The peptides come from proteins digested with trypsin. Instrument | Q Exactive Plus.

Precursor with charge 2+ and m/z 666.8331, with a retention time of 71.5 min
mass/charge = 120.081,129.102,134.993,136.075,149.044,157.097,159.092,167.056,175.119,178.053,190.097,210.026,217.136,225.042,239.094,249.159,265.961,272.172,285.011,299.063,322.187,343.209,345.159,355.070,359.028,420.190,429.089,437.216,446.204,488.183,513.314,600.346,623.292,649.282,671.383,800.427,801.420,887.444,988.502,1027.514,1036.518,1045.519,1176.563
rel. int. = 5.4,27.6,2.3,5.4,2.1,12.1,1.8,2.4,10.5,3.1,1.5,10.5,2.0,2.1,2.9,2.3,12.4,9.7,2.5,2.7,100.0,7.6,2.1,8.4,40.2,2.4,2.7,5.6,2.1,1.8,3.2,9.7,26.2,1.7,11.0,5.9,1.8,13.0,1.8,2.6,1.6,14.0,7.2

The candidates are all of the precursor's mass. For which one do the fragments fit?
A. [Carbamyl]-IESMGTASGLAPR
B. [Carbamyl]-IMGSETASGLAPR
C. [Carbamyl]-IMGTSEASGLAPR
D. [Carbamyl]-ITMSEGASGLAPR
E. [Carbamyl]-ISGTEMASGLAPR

C, [Carbamyl]-IMGTSEASGLAPR. Counting the matched b and y ions gives 8 for A, 11 for B, 13 for C, 8 for D and 8 for E.

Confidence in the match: highly likely
Peak annotations:
129.102  a1
157.097  b1
175.119  y1
272.172  y2
343.209  y3
345.159  b3
446.204  b4
513.314  y5
600.346  y6
671.383  y7
800.427  y8
988.502  y10
1027.514  y11-H2O
1045.519  y11
1176.563  y12